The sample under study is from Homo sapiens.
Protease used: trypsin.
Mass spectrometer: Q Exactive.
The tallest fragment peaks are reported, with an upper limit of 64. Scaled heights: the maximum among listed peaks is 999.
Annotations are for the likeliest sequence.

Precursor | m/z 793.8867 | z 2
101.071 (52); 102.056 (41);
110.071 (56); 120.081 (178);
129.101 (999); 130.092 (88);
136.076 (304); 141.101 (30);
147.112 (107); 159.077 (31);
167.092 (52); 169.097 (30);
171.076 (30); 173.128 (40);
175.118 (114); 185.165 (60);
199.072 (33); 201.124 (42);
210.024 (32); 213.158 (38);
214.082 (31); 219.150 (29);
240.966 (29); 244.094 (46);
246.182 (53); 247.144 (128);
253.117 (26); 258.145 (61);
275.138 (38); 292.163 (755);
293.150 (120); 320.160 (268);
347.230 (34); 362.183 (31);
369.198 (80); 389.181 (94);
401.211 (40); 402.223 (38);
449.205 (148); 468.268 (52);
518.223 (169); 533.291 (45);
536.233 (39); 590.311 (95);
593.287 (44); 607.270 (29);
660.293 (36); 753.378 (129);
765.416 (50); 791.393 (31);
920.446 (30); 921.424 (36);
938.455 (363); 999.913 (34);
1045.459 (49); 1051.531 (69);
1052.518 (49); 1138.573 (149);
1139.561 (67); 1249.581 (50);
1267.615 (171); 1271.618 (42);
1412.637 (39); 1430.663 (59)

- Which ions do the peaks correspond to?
  147.112: y1 +K | 246.182: y2 +V | 347.230: y3 +T | 533.291: y5 +GE | 590.311: y6 +G | 753.378: y7 +Y | 938.455: y9 +GQ | 1051.531: y10 +I | 1138.573: y11 +S | 1267.615: y12 +E | 1430.663: y13 +Y | 320.160: b2 +(cam)-VY | 449.205: b3 +E | 536.233: b4 +S | 920.446: y9-H2O | 921.424: y9-NH3 | 518.223: b4-H2O | 129.101: a1 | 292.163: a2 | 173.128: int SI-CO | 201.124: int SI | 244.094: int GGE | 258.145: int SIG | 101.071: imm Q | 102.056: imm E | 136.076: imm Y

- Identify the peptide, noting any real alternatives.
  (cam)-VYESIGQYGGETVK - strong

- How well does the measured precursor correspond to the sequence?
  That is an error of -2.2 ppm, since the calculated m/z is 793.8885.